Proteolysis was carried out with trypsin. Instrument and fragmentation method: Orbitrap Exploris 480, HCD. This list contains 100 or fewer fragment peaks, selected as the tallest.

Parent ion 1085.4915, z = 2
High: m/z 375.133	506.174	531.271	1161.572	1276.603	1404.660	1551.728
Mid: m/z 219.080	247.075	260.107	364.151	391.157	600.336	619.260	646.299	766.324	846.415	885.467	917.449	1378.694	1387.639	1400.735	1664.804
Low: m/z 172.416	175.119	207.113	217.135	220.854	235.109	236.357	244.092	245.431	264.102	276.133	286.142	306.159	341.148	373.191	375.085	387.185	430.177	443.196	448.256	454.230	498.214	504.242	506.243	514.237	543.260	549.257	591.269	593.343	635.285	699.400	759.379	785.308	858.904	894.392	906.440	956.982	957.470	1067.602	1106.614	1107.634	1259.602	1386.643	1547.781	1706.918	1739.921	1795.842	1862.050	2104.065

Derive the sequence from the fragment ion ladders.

The precursor's neutral mass is 2168.968 Da, given m/z 1085.4915 and charge 2+.

y ions, from the C-terminus, starting at water plus a proton (19.018):
y1 175.119: +156.101 = R
y2 306.159: +131.040 = M
y4 531.271: +225.112 = possibly P + Q
y5 646.299: +115.028 = D
y6 759.379: +113.080 = L/I
y7 846.415: +87.036 = S
y8 917.449: +71.034 = A
y10 1161.572: +244.123 = possibly F + P, or L/I + M
y11 1276.603: +115.031 = D
y12 1404.660: +128.057 = Q
y13 1551.728: +147.068 = F
y14 1664.804: +113.076 = L/I
y15 1795.842: +131.038 = M
From the last y ion up to MH+: 374.13 = a stretch of undetermined residues

b ladder from the N-terminus, baseline proton = 1.007:
b2 247.075: +246.068 = possibly D + M
b3 375.133: +128.058 = Q
b4 506.174: +131.041 = M
b5 619.260: +113.086 = L/I
b6 766.324: +147.064 = F
b7 894.392: +128.068 = Q

From these steps alone: <246.068>QMLFQD<244.123>ASLD<225.112>MR. Read L as L or I.

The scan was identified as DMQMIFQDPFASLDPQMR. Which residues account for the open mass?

246.068: DM, 246.067 by calculation
244.123: PF, 244.121 by calculation
225.112: PQ, 225.111 by calculation
Calculated mass 2168.969 Da; observed 2168.968 Da.

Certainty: very high, 99%
Matched peaks: y1 = 175.119, a2 = 219.080, int(QD) = 244.092, b2 = 247.075, int(MQ) = 260.107, int(FQ) = 276.133, y2 = 306.159, int(QDP) = 341.148, int(QMI) = 373.191, b3 = 375.133, int(ASLD) = 387.185, int(LDPQ) = 454.230, int(IFQD) = 504.242, b4 = 506.174, y4-NH3 = 514.237, y4 = 531.271, b5 = 619.260, y5 = 646.299, y6 = 759.379, b6 = 766.324, y7 = 846.415, b7 = 894.392, y8 = 917.449, y10 = 1161.572, y11 = 1276.603, y12-H2O = 1386.643, y12-NH3 = 1387.639, y12 = 1404.660, y13 = 1551.728, y14 = 1664.804, y15 = 1795.842